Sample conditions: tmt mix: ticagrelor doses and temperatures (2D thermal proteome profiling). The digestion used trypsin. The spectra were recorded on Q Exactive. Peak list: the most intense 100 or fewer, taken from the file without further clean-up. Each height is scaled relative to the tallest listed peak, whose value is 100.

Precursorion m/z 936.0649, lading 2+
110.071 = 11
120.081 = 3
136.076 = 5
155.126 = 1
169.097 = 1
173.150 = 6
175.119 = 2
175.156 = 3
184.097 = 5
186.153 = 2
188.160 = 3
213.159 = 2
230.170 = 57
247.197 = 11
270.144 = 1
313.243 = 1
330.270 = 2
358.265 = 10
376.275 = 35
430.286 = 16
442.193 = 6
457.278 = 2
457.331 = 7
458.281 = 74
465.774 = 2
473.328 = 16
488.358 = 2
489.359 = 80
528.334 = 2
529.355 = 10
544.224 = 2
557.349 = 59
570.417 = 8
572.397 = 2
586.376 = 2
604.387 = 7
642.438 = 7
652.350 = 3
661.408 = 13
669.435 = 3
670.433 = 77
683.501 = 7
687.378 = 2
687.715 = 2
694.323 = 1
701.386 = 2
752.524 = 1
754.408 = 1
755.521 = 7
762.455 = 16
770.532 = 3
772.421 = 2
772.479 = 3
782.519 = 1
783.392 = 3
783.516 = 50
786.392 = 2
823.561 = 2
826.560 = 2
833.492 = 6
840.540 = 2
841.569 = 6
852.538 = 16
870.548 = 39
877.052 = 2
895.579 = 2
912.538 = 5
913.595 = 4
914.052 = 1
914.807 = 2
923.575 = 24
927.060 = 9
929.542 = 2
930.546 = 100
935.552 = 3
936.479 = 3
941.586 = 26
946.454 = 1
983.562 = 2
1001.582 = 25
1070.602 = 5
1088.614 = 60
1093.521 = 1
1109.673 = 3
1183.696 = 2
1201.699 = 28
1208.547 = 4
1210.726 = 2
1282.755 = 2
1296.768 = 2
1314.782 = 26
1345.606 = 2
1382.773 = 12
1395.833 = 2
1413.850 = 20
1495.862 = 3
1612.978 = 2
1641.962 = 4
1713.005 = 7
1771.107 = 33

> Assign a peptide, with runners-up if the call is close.
[TMT6plex]-K[Succinyl]VLISAPATGDLK[TMT6plex]
How sure: 90%
Close rivals: none

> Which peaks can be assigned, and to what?
376.275 = y1; 489.359 = y2; 604.387 = y3; 661.408 = y4; 762.455 = y5; 833.492 = y6; 930.546 = y7; 465.774 = y7++; 1001.582 = y8; 1088.614 = y9; 1201.699 = y10; 1314.782 = y11; 1413.850 = y12; 458.281 = b1; 557.349 = b2; 670.433 = b3; 783.516 = b4; 870.548 = b5; 941.586 = b6; 1109.673 = b8; 1210.726 = b9; 1382.773 = b11; 1495.862 = b12; 358.265 = y1-H2O; 586.376 = y3-H2O; 912.538 = y7-H2O; 983.562 = y8-H2O; 1070.602 = y9-H2O; 1183.696 = y10-H2O; 1296.768 = y11-H2O; 1395.833 = y12-H2O; 852.538 = b5-H2O; 923.575 = b6-H2O; 430.286 = a1; 529.355 = a2; 642.438 = a3; 755.521 = a4; 913.595 = a6; 927.060 = p-H2O++; 169.097 = int AP; 213.159 = int VL; 270.144 = int PAT; 442.193 = int PATGD; 230.170 = intact tag